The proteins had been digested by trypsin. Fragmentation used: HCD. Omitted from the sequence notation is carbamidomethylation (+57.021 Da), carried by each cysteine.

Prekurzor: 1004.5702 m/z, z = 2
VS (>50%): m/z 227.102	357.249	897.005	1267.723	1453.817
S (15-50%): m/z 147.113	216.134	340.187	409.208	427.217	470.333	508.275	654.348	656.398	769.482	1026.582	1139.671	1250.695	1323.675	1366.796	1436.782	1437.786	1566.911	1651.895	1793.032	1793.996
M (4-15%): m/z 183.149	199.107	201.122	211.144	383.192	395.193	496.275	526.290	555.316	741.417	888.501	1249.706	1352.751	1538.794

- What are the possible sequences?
  SKPELSVQLEQLGELPIK, 0.99

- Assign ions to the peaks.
  147.113 -> y1; 357.249 -> y3; 470.333 -> y4; 656.398 -> y6; 769.482 -> y7; 1026.582 -> y9; 1139.671 -> y10; 1267.723 -> y11; 1366.796 -> y12; 1453.817 -> y13; 1566.911 -> y14; 1793.032 -> y16; 897.005 -> y16^2; 216.134 -> b2; 555.316 -> b5; 741.417 -> b7; 1352.751 -> b12; 1538.794 -> b14; 1651.895 -> b15; 1249.706 -> y11-H2O; 1250.695 -> y11-NH3; 1436.782 -> y13-NH3; 888.501 -> y16-NH3^2; 199.107 -> b2-NH3; 183.149 -> internal LP-CO; 201.122 -> internal LS; 211.144 -> internal LP; 227.102 -> internal PE; 340.187 -> internal PEL; 427.217 -> internal PELS; 526.290 -> internal PELSV; 654.348 -> internal PELSVQ; 1437.786 -> y13-NH3 isotope

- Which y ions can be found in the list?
  y1, y3, y4, y6, y7, y9, y10, y11, y12, y13, y14 and y16.

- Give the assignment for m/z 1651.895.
  Identity of m/z 1651.895: b15 - the first 15 residues (SKPELSVQLEQLGEL), charge 1+.

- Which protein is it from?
  UDP-N-acetylmuramoylalanine--D-glutamate ligase (murD, Q6MIF8, Bdellovibrio bacteriovorus), residues 43 to 60.